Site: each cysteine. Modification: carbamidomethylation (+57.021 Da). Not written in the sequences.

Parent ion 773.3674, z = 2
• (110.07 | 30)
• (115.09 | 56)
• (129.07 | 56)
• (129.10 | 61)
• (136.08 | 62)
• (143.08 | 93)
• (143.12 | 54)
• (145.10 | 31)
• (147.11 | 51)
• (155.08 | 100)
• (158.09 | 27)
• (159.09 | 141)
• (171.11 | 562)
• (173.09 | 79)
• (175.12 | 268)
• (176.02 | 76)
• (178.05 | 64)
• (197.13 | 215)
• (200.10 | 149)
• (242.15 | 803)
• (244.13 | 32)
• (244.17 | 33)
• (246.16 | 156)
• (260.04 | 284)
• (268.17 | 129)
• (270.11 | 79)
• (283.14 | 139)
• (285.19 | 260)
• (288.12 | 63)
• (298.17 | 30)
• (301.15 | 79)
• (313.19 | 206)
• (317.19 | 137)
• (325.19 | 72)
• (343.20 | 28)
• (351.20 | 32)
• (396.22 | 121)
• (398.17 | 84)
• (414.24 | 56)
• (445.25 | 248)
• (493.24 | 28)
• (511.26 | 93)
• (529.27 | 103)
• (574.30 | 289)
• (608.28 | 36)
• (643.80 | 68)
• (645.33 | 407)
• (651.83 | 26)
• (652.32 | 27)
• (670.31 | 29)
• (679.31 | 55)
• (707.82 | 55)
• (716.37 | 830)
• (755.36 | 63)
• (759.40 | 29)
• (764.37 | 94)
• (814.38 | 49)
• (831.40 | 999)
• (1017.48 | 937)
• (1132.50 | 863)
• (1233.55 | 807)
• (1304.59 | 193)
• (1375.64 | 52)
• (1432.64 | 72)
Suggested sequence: LGAATDWDAAEQAAR - firm, 99%
PTMs: none
Chemical formula: C65H100N20O24
Calculated mass: 1544.7219 Da
Error: -1.1 ppm
Bonds covered: 14 of 14
Protein: Adenosine deaminase (FRAAL1027, Q0RRX3)
Residues: 336-350
Taxon: Frankia alni
Fragment ions: internal AA-CO = 115.09, internal GA = 129.07, internal AA = 143.08, a2+ = 143.12, internal AT-CO = 145.10, internal AT-H2O = 155.08, y1-NH3+ = 158.09, imm(W) = 159.09, b2+ = 171.11, internal AT = 173.09, y1+ = 175.12, internal QA = 200.10, b3+ = 242.15, internal AAT = 244.13, y2+ = 246.16, internal ATD-H2O = 270.11, a4+ = 285.19, internal ATD = 288.12, internal GAAT = 301.15, b4+ = 313.19, y3+ = 317.19, b5-H2O+ = 396.22, b5+ = 414.24, y4+ = 445.25, b6+ = 529.27, y5+ = 574.30, y11-H2O++ = 608.28, y12-H2O++ = 643.80, y6+ = 645.33, y13-H2O++ = 679.31, y14-H2O++ = 707.82, y7+ = 716.37, y8-NH3+ = 814.38, y8+ = 831.40, y9+ = 1017.48, y10+ = 1132.50, y11+ = 1233.55, y12+ = 1304.59, y13+ = 1375.64, y14+ = 1432.64

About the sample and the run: The specimen is from Frankia alni ACN14a. Experimental condition: strain: ACN14a. The protein sample was treated with trypsin for digestion. Acquisition instrument: Q Exactive.